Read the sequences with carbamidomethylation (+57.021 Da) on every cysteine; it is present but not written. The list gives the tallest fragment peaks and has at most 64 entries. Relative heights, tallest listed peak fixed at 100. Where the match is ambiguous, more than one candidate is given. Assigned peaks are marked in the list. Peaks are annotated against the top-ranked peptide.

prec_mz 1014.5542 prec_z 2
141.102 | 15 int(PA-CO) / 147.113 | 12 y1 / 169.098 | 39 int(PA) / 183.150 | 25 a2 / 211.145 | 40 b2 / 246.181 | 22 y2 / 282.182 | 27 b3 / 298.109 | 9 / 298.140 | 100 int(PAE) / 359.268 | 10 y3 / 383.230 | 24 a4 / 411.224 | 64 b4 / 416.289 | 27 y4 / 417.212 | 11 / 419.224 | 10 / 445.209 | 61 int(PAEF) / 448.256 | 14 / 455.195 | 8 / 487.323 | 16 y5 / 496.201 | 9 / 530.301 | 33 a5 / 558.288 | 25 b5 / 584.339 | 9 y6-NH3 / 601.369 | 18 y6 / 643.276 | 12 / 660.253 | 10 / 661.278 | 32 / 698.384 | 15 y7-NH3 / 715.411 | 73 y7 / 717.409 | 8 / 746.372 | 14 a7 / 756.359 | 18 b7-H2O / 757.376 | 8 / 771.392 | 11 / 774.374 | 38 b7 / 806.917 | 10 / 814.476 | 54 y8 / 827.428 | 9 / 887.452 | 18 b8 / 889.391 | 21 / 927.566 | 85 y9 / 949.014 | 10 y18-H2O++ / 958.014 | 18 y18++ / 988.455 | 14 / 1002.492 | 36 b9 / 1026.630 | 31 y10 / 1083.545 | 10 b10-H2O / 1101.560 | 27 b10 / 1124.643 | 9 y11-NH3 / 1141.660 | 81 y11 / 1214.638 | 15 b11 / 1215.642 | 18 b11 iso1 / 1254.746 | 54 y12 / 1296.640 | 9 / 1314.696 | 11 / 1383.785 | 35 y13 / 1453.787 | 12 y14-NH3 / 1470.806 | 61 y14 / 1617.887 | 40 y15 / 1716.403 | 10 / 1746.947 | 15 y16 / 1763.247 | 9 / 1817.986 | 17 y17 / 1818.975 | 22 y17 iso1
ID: LPAEFSEIDVLVNNAGLVK
Reliability: almost certain, 99%
Alternative assignments: n/a
Modifications: none; Calculated monoisotopic mass: 2027.0939 Da; Precursor mass error: -0.0 ppm; Share of listed intensity explained: 86%; Bonds covered: 18 of 18; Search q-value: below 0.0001; Source protein: Oxidoreductase (FUG_LOCUS145191, A0A4U9FBB2); Location: 88-106

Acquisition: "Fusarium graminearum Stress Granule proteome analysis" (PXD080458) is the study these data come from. Derived from Fusarium graminearum. The proteins underwent trypsin digestion. Acquisition was done on Q Exactive.